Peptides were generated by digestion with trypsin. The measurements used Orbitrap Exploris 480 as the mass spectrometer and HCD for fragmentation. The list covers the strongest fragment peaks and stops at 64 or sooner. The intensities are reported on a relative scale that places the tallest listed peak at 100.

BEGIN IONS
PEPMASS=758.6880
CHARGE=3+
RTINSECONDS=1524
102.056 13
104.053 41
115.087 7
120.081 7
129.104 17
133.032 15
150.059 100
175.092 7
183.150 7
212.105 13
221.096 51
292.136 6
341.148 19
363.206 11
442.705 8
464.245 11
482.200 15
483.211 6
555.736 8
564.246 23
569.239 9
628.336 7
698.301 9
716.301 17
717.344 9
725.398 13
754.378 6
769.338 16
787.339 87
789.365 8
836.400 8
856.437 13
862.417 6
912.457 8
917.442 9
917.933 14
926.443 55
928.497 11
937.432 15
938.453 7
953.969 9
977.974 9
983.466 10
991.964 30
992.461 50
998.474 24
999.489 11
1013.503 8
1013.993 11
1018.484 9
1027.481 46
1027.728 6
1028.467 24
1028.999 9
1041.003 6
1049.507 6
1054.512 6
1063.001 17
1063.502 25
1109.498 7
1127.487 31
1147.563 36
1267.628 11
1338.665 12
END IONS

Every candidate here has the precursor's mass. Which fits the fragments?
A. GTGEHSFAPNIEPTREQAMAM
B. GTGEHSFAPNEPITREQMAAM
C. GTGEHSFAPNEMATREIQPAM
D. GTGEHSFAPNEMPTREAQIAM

Chosen: B (GTGEHSFAPNEPITREQMAAM). Matched fragment ions of the b and y series: 12 for A, 17 for B, 12 for C and 12 for D.

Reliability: near certain
Identified fragments:
y1 150.059
y2 221.096
y3 292.136
y8 937.432
y10 1147.563
b5 482.200
b6 569.239
b7 716.301
b8 787.339
b9++ 442.705
b11 1127.487
b11++ 564.246
b16++ 862.417
b17++ 926.443
b18++ 991.964
b19++ 1027.481
b20++ 1063.001
b7-H2O 698.301
b8-H2O 769.338
b11-NH3++ 555.736
b15-NH3++ 789.365
b17-H2O++ 917.442
b17-NH3++ 917.933
b18-NH3++ 983.466
b19-H2O++ 1018.484
internal PN 212.105
internal PNE 341.148
internal PITREQ 725.398
E immonium 102.056
M immonium 104.053
F immonium 120.081
b18++ 13C 992.461
b20++ 13C 1063.502